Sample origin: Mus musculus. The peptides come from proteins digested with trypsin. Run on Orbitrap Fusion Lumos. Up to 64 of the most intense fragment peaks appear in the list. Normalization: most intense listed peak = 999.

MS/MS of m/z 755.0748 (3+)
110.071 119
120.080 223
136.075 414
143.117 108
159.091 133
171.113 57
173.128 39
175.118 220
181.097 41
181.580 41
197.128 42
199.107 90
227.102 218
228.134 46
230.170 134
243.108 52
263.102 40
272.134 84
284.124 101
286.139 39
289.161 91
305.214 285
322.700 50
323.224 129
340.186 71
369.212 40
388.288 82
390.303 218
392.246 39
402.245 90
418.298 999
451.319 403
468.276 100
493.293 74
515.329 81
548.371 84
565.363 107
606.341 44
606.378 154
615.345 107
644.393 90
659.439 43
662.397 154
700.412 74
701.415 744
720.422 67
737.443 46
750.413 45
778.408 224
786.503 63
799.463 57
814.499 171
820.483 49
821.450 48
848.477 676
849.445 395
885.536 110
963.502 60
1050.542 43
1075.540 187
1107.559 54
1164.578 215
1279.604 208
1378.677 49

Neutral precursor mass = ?
2262.203 Da, the result of (m/z minus 1.00728) times 3.

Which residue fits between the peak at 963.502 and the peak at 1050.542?
A residue mass of 87.032, that of serine (S), matches the observed gap of 87.040.

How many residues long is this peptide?
18 residues long.

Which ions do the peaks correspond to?
imm(F) = 120.08, internal-GI-CO = 143.12, imm(W) = 159.09, internal-GI = 171.11, y1 = 175.12, internal-PE-CO = 199.11, internal-PE = 227.10, internal-LN = 228.13, y2-NH3 = 272.13, internal-PEG = 284.12, internal-AVD = 286.14, y2 = 289.16, cleaved tag = 305.21, a1 = 390.30, y3 = 402.25, b1 = 418.30, y4 = 515.33, b3 = 644.39, y5 = 662.40, b4 = 701.42, a5 = 786.50, b5 = 814.50, y6 = 848.48, b6 = 885.54, y7 = 963.50, y8 = 1050.54, y9 = 1107.56, y10 = 1164.58, y11 = 1279.60, y12 = 1378.68

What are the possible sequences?
(tmtpro)-IPEGIAVDGGSDWFLLNR - almost certain

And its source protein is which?
Xylosyltransferase 1 (Xylt1, Q811B1), residues 477 to 494.